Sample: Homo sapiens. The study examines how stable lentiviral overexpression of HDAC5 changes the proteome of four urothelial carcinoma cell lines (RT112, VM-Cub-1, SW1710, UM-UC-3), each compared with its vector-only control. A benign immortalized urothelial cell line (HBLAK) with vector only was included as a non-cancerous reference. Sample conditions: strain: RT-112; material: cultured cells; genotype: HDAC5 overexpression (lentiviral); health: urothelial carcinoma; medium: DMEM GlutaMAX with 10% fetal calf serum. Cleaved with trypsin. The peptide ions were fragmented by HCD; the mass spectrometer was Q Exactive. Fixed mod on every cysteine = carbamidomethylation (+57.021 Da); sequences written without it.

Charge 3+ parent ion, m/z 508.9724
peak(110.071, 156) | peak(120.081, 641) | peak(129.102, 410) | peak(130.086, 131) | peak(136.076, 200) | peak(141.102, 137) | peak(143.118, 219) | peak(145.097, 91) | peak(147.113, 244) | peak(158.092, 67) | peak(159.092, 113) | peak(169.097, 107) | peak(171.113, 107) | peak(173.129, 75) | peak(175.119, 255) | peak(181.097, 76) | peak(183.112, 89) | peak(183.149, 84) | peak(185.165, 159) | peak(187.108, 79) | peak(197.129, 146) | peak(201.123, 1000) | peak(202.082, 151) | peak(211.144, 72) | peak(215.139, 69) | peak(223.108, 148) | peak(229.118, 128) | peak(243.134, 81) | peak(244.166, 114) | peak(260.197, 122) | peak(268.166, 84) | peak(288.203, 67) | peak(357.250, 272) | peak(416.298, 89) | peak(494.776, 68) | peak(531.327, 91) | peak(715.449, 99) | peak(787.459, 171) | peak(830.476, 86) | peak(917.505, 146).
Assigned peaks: y1 +K = 147.113, y2 +I = 260.197, y1-H2O = 129.102, y1-NH3 = 130.086
Candidates, best first:
1. TKAENIPAVVIEIK: 60%
2. DRKPKYIHNLLK: 5%
The evidence is split between these peptides.
Observed mass: 1523.895 Da